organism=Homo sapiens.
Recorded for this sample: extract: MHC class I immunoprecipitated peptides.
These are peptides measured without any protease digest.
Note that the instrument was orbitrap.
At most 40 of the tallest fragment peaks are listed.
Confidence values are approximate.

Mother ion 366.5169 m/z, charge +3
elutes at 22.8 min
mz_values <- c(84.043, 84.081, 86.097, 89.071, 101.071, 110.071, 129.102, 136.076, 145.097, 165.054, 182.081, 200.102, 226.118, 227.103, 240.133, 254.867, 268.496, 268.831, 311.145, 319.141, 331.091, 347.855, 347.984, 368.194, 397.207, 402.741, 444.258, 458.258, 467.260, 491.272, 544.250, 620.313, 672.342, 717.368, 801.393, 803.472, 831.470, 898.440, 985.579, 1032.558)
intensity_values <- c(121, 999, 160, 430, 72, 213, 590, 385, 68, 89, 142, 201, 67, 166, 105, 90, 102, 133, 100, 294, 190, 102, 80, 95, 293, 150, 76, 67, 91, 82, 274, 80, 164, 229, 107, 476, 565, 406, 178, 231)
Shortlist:
1. AQPEKPQHY, probability 99%
Mods: none | Elemental formula: C49H72N14O15 | Mass error: -1.2 ppm | Intensity explained: 44% | Backbone bonds with an ion: 6 of 8 | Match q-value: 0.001 | Species: Homo sapiens | Measured neutral mass: 1096.529 Da
Explained peaks:
| m/z | ion |
|---|---|
| 84.043 | immonium E-H2O |
| 84.081 | immonium K-NH3 |
| 101.071 | immonium Q |
| 110.071 | immonium H |
| 136.076 | immonium Y |
| 182.081 | y1 |
| 200.102 | b2 |
| 319.141 | y2 |
| 491.272 | KPQH internal |
| 544.250 | y4 |
| 672.342 | y5 |
| 717.368 | PEKPQH internal |
| 801.393 | y6 |
| 898.440 | y7 |